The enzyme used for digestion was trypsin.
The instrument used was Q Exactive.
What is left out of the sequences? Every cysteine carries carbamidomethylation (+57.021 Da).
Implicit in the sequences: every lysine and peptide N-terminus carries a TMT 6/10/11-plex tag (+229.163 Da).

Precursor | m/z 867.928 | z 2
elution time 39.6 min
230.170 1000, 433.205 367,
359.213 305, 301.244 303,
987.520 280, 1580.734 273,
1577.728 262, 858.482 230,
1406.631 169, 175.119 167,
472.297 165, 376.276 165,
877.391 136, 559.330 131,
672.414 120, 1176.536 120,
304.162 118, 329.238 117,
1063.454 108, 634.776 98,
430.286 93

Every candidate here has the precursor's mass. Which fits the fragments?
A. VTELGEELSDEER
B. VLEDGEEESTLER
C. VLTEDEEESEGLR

It is A, VTELGEELSDEER. How many b and y ions does each candidate match? 13 for A, 4 for B and 5 for C.

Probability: 99%
Assignments: 175.12 (y1), 230.17 (whole tag), 301.24 (a1), 304.16 (y2), 329.24 (b1), 430.29 (b2), 433.21 (y3), 559.33 (b3), 672.41 (b4), 858.48 (b6), 877.39 (y7), 987.52 (b7), 1063.45 (y9), 1176.54 (y10), 1406.63 (y12)